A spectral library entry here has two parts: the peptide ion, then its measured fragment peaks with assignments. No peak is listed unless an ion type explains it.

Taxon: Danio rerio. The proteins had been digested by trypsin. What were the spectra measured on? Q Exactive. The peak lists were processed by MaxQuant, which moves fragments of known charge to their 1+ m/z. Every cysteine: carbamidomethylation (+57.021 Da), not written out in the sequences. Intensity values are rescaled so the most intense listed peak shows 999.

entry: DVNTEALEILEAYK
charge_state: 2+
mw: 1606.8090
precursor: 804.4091
ions:
- [187.108, 999, "a2+"]
- [1049.585, 626, "y9+"]
- [978.548, 429, "y8+"]
- [215.102, 428, "b2+"]
- [1178.631, 340, "y10+"]
- [865.464, 333, "y7+"]
- [623.338, 317, "y5+"]
- [216.098, 308, "internal NT"]
- [510.255, 279, "y4+"]
- [381.213, 258, "y3+"]
- [147.113, 223, "y1+"]
- [198.087, 209, "internal NT-H2O"]
- [736.423, 193, "y6+"]
- [329.146, 157, "b3+"]
- [310.176, 152, "y2+"]
- [1279.673, 142, "y11+"]
- [129.103, 136, "y1-H2O+"]
- [314.173, 133, "internal EAL"]
- [243.134, 126, "internal LE"]
- [136.075, 124, "Y immonium"]
- [188.104, 108, "internal NT-CO"]
- [1375.702, 105, "y12-H2O+"]
- [430.193, 97, "b4+"]
- [412.183, 74, "b4-H2O+"]
- [130.086, 72, "y1-NH3+"]
- [541.227, 70, "b5-H2O+"]
- [327.129, 67, "internal NTE-H2O"]
- [1393.705, 63, "y12+"]
- [102.055, 61, "E immonium"]
- [492.245, 60, "y4-H2O+"]
- [345.139, 56, "internal NTE"]
Match confidence: almost certain

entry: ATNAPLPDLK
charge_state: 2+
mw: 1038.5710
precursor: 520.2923
ions:
- [682.412, 999, "y6+"]
- [472.276, 924, "y4+"]
- [260.197, 452, "y2+"]
- [287.135, 330, "b3+"]
- [129.102, 281, "y1-H2O+"]
- [147.113, 278, "y1+"]
- [269.124, 265, "b3-H2O+"]
- [145.097, 264, "a2+"]
- [173.092, 237, "b2+"]
- [158.092, 227, "internal NA-CO"]
- [155.081, 207, "b2-H2O+"]
- [867.489, 198, "y8+"]
- [213.087, 160, "internal PD"]
- [326.170, 160, "internal LPD"]
- [358.172, 159, "b4+"]
- [211.144, 159, "internal PL"]
- [186.087, 154, "internal NA"]
- [216.098, 151, "internal TN"]
- [753.450, 151, "y7+"]
- [130.086, 145, "y1-NH3+"]
- [183.149, 145, "internal PL-CO"]
- [423.223, 123, "internal PLPD"]
- [585.361, 105, "y5+"]
Match confidence: almost certain

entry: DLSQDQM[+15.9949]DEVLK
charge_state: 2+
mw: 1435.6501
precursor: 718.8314
ions:
- [201.123, 999, "a2+"]
- [993.453, 408, "y8+"]
- [229.118, 341, "b2+"]
- [147.113, 327, "y1+"]
- [216.098, 221, "internal SQ"]
- [260.197, 207, "y2+"]
- [929.454, 180, "y8-CH4SO+"]
- [1208.548, 162, "y10+"]
- [129.102, 146, "y1-H2O+"]
- [130.086, 125, "y1-NH3+"]
- [750.369, 114, "y6+"]
- [878.426, 105, "y7+"]
- [1103.499, 102, "y9-H2O+"]
- [1121.510, 97, "y9+"]
- [331.124, 80, "internal SQD"]
- [359.265, 70, "y3+"]
- [603.335, 69, "y5+"]
- [1104.486, 67, "y9-NH3+"]
- [101.071, 62, "Q immonium"]
- [1144.545, 59, "y10-CH4SO+"]
- [488.306, 57, "y4+"]
- [604.777, 55, "y10++"]
- [316.149, 55, "b3+"]
- [298.139, 51, "b3-H2O+"]
- [861.403, 48, "y7-NH3+"]
- [244.093, 44, "internal QD"]
- [242.187, 31, "y2-H2O+"]
- [686.369, 30, "y6-CH4SO+"]
Match confidence: almost certain

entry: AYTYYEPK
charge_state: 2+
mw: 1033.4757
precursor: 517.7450
ions:
- [136.076, 999, "Y immonium"]
- [244.165, 704, "y2+"]
- [207.113, 681, "a2+"]
- [129.102, 280, "y1-H2O+"]
- [800.381, 262, "y6+"]
- [147.113, 241, "y1+"]
- [265.118, 196, "internal YT"]
- [237.123, 173, "internal YT-CO"]
- [235.107, 136, "b2+"]
- [130.086, 135, "y1-NH3+"]
- [355.197, 119, "y3-H2O+"]
- [536.270, 119, "y4+"]
- [699.336, 116, "y5+"]
- [226.155, 112, "y2-H2O+"]
- [102.055, 72, "E immonium"]
- [247.107, 38, "internal YT-H2O"]
- [428.180, 36, "internal YTY"]
- [293.112, 32, "internal YE"]
Match confidence: almost certain